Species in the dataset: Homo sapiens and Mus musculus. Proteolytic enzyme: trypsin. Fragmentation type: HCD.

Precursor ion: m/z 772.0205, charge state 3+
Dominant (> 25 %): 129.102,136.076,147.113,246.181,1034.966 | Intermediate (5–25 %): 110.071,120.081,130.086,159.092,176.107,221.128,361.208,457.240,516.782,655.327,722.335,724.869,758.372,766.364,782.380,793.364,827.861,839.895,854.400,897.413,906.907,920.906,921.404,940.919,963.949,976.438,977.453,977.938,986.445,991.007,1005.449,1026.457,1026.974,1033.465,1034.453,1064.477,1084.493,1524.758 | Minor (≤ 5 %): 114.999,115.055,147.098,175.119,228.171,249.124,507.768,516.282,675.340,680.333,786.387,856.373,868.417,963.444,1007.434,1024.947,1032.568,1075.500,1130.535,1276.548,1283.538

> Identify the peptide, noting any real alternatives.
FTNASDDDVAMDEPSLQFRR
ID confidence: 0.99

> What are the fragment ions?
- 120.081: immonium F
- 175.119: y1
- 221.128: a2
- 249.124: b2
- 507.768: y8-H2O++
- 516.782: y8++
- 675.340: y11++
- 724.869: y12++
- 782.380: y13++
- 839.895: y14++
- 897.413: y15++
- 940.919: y16++
- 976.438: y17++
- 1024.947: y18-NH3++
- 1032.568: y8
- 1033.465: y18++